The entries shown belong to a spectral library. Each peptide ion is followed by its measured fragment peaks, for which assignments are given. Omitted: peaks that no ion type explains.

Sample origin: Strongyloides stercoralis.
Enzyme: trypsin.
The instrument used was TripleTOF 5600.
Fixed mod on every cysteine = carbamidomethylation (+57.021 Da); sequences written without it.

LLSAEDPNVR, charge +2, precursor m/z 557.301
- 199.179   28 = a(2)+
- 227.175   21 = b(2)+
- 468.263   8 = y(4)-NH3+
- 485.279   69 = y(4)+
- 600.308   8 = y(5)+
- 800.397   16 = y(7)+
- 887.429   100 = y(8)+
- 1000.511   13 = y(9)+
Est. probability: 99%

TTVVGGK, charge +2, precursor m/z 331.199
- 130.084   14 = y(1)-NH3+
- 147.112   9 = y(1)+
- 157.097   6 = internal VG
- 175.107   18 = a(2)+
- 201.122   2 = internal TV
- 203.102   17 = b(2)+
- 204.136   7 = y(2)+
- 261.156   37 = y(3)+
- 284.162   10 = b(3)-H2O+
- 302.172   4 = b(3)+
- 360.224   45 = y(4)+
- 459.296   100 = y(5)+
- 560.349   24 = y(6)+
Est. probability: 99%

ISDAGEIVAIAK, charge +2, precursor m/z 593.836
- 147.113   18 = y(1)+
- 173.129   24 = a(2)+
- 201.125   24 = b(2)+
- 218.155   22 = y(2)+
- 298.140   25 = b(3)-H2O+
- 316.151   40 = b(3)+
- 387.191   20 = b(4)+
- 614.431   33 = y(6)+
- 800.491   58 = y(8)+
- 871.532   42 = y(9)+
- 986.563   81 = y(10)+
- 1073.579   100 = y(11)+
Est. probability: 99%

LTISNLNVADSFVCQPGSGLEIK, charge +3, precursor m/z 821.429
- 120.081   9 = immonium F
- 260.201   4 = y(2)+
- 289.098   8 = internal CQ
- 310.215   3 = b(3)-H2O+
- 400.731   4 = y(8)++
- 412.221   3 = internal PGSGL
- 529.298   3 = b(5)+
- 703.401   7 = y(7)+
- 756.417   3 = b(7)+
- 800.458   100 = y(8)+
- 838.465   4 = b(8)-NH3+
- 855.495   6 = b(8)+
- 911.478   11 = y(9)-NH3+
- 928.514   13 = y(9)+
- 1041.558   4 = b(10)+
- 1071.508   3 = y(10)-NH3+
- 1088.544   4 = y(10)+
- 1110.577   12 = b(11)-H2O+
- 1128.605   4 = b(11)+
- 1187.604   5 = y(11)+
- 1257.643   4 = b(12)-H2O+
- 1275.663   6 = b(12)+
- 1356.740   3 = b(13)-H2O+
- 1374.746   6 = b(13)+
Est. probability: 99%